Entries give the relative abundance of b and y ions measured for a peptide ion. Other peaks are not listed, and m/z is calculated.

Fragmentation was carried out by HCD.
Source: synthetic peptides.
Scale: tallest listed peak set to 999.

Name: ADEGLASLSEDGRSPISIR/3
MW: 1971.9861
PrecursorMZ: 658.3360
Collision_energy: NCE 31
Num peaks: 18
175.119 30 y1
187.071 150 b2
316.114 30 b3
373.135 50 b4
443.267 100 y8^2
486.219 40 b5
500.780 30 y9^2
557.257 10 b6
565.302 30 y10^2
608.818 170 y11^2
665.360 150 y12^2
672.404 10 y6
708.876 569 y13^2
744.394 999 y14^2
800.936 160 y15^2
829.447 440 y16^2
893.968 220 y17^2
951.482 50 y18^2

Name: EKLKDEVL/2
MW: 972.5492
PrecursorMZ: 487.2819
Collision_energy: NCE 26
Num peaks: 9
132.102 999 y1
231.170 200 y2
371.229 67 b3
421.735 266 b7^2
422.761 200 y7^2
603.335 200 y5
716.419 599 y6
743.393 133 b6
842.462 466 b7

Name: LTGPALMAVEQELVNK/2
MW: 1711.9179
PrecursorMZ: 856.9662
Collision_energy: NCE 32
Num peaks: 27
147.113 146 y1
215.139 114 b2
261.156 437 y2
272.160 31 b3
360.224 239 y3
369.213 21 b4
440.250 291 b5
473.308 229 y4
553.334 104 b6
602.351 125 y5
637.345 21 y11^2
684.375 73 b7
721.390 135 y13^2
730.409 156 y6
749.900 73 y14^2
755.412 42 b8
800.424 21 y15^2
854.480 42 b9
859.452 406 y7
958.520 479 y8
1029.557 843 y9
1111.582 21 b11
1160.598 999 y10
1273.682 312 y11
1344.719 125 y12
1441.772 52 y13
1498.793 104 y14